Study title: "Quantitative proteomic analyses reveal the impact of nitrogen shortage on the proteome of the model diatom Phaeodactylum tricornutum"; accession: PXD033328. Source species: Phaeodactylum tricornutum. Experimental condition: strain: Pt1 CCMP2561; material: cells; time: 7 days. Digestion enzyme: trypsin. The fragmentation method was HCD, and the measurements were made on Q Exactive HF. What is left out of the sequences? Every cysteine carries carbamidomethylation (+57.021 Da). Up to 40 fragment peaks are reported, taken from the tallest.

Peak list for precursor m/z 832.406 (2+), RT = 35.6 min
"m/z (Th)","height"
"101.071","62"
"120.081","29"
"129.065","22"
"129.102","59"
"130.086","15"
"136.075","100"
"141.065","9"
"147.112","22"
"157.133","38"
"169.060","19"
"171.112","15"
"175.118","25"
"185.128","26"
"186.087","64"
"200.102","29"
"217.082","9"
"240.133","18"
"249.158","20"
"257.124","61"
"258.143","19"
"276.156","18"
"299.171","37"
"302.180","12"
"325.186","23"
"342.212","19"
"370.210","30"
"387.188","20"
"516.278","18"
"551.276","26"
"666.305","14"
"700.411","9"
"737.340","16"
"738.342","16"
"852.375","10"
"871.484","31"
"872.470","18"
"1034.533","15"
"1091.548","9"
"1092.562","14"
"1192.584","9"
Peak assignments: 101.071 Q immonium; 136.075 Y immonium; 157.133 a2; 175.118 y1; 185.128 b2; 299.171 NAL internal; 700.411 y6; 871.484 y8; 1034.533 y9; 1091.548 y10; 1192.584 y11
First choice: IADGDTGYGNALNVQR
Probability: 90%
Modifications: none | Chemical formula: C69H110N22O26 | Matched intensity: 35% | Backbone bonds with an ion: 7 of 15 | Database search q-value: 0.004 | Observed mass: 1662.797 Da | Termini: one end was not made by the enzyme | Order not shown by the fragments: I1-A2, D3-D5, G9-N10, A11-Q15